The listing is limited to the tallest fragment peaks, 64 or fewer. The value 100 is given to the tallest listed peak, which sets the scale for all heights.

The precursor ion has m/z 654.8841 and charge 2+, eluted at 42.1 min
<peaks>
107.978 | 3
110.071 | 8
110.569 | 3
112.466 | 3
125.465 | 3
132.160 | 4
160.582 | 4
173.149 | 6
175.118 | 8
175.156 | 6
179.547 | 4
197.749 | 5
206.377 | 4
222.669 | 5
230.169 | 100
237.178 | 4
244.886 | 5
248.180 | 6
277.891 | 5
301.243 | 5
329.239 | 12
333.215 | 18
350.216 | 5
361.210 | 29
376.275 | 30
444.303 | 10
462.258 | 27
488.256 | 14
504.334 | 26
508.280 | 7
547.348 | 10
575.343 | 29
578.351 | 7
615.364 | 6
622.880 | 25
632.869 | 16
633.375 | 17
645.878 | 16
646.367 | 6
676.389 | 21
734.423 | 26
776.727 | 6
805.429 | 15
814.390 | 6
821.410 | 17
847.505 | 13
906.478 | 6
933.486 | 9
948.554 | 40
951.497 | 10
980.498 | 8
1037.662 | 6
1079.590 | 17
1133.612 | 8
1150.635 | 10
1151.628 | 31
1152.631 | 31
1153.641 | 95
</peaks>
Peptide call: (tmt)-MTITEQK(tmt)
Confidence in the match: confident
Other contenders: -
Monoisotopic mass: 1307.7525 Da; Mass error: +0.9 ppm; Share of listed intensity explained: 50%; Organism: Felis catus; Stretches of unproven order: none
Ions assigned:
<peaks>
107.978 | 3 (unassigned)
110.071 | 8 (unassigned)
110.569 | 3 (unassigned)
112.466 | 3 (unassigned)
125.465 | 3 (unassigned)
132.160 | 4 (unassigned)
160.582 | 4 (unassigned)
173.149 | 6 (unassigned)
175.118 | 8 (unassigned)
175.156 | 6 (unassigned)
179.547 | 4 (unassigned)
197.749 | 5 (unassigned)
206.377 | 4 (unassigned)
222.669 | 5 (unassigned)
230.169 | 100 (tag ion)
237.178 | 4 (unassigned)
244.886 | 5 (unassigned)
248.180 | 6 (unassigned)
277.891 | 5 (unassigned)
301.243 | 5 (unassigned)
329.239 | 12 (unassigned)
333.215 | 18 (a1+)
350.216 | 5 (unassigned)
361.210 | 29 (b1+)
376.275 | 30 (y1+)
444.303 | 10 (unassigned)
462.258 | 27 (b2+)
488.256 | 14 (unassigned)
504.334 | 26 (y2+)
508.280 | 7 (unassigned)
547.348 | 10 (a3+)
575.343 | 29 (b3+)
578.351 | 7 (unassigned)
615.364 | 6 (y3-H2O+)
622.880 | 25 (unassigned)
632.869 | 16 (unassigned)
633.375 | 17 (y3+)
645.878 | 16 (precursor-H2O++)
646.367 | 6 (precursor-NH3++)
676.389 | 21 (b4+)
734.423 | 26 (y4+)
776.727 | 6 (unassigned)
805.429 | 15 (b5+)
814.390 | 6 (unassigned)
821.410 | 17 (unassigned)
847.505 | 13 (y5+)
906.478 | 6 (unassigned)
933.486 | 9 (b6+)
948.554 | 40 (y6+)
951.497 | 10 (unassigned)
980.498 | 8 (unassigned)
1037.662 | 6 (unassigned)
1079.590 | 17 (unassigned)
1133.612 | 8 (unassigned)
1150.635 | 10 (unassigned)
1151.628 | 31 (unassigned)
1152.631 | 31 (unassigned)
1153.641 | 95 (unassigned)
</peaks>

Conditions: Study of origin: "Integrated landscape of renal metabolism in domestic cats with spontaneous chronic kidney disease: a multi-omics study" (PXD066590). The analysed material came from Felis catus. Recorded for this sample: material: kidney cortex. Protein cleavage by trypsin. Acquired on Orbitrap Fusion Lumos.